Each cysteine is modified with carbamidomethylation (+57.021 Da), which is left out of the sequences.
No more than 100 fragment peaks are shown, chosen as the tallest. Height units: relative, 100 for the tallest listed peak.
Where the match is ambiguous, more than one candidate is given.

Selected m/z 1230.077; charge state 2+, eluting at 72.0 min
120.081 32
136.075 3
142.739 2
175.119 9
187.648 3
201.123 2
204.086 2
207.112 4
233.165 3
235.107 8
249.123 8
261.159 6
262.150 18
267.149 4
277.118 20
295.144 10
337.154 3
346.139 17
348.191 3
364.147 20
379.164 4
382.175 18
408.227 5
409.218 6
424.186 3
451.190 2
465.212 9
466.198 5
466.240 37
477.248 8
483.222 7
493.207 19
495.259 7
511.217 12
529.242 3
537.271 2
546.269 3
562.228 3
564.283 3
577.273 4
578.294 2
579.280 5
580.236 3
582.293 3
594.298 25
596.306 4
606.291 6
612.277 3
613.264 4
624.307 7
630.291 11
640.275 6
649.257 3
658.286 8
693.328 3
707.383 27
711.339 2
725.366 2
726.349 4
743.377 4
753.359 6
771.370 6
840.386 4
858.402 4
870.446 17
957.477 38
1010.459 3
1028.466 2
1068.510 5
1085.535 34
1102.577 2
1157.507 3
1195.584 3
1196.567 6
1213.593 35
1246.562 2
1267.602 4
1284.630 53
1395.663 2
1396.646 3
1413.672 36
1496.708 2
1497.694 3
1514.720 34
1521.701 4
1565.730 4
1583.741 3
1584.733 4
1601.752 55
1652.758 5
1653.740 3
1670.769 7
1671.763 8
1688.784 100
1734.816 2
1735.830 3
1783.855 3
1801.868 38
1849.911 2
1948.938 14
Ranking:
1) FESFFLSSTEAQQSYLQGFSR - confident
PTMs: none; Theoretical neutral mass: 2458.1441 Da; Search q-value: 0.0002; Order taken from the database: F1-E2
Labelled peaks: y15 = 1688.784 | y14 = 1601.752 | y11 = 1284.630 | y16 = 1801.868 | y8 = 957.477 | y4 = 466.240 | y12 = 1413.672 | y10 = 1213.593 | y9 = 1085.535 | y13 = 1514.720 | F immonium = 120.081 | y6 = 707.383 | y5 = 594.298 | b2 = 277.118 | b3 = 364.147 | b4-H2O = 493.207 | int(SFF) = 382.175 | y2 = 262.150 | b3-H2O = 346.139 | y7 = 870.446 | y17 = 1948.938 | b4 = 511.217 | a5 = 630.291 | int(FF) = 295.144 | y1 = 175.119 | y15-NH3 = 1671.763 | b5 = 658.286 | int(SF) = 235.107 | a2 = 249.123 | a4 = 483.222 | y15-H2O = 1670.769 | int(SFFL) = 495.259 | int(FL) = 261.159 | b5-H2O = 640.275 | b6 = 771.370 | y3 = 409.218 | b6-H2O = 753.359 | y10-NH3 = 1196.567 | int(FFL) = 408.227 | y9-NH3 = 1068.510 | int(FF-CO) = 267.149 | a6 = 743.377 | int(SF-CO) = 207.112 | y14-NH3 = 1584.733 | y11-NH3 = 1267.602 | b7 = 858.402 | y5-NH3 = 577.273 | b7-H2O = 840.386 | int(FL-CO) = 233.165 | y16-H2O = 1783.855 | y14-H2O = 1583.741 | int(FLS) = 348.191 | y10-H2O = 1195.584 | b10-H2O = 1157.507 | Y immonium = 136.075 | y13-NH3 = 1497.694 | y12-NH3 = 1396.646 | y12-H2O = 1395.663 | b11 = 1246.562 | y13-H2O = 1496.708 | b9-H2O = 1028.466 | int(LS) = 201.123

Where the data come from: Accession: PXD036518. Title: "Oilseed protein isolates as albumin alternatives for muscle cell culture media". Experimental condition: organism: Glycine max; material: soybean protein isolate; extract: alkaline extraction, acid precipitation, soluble at pH 7.2, ultrafiltration 3 kDa. Proteins were cut into peptides with trypsin. The peptide ions were fragmented by HCD; the mass spectrometer was Orbitrap Exploris 480.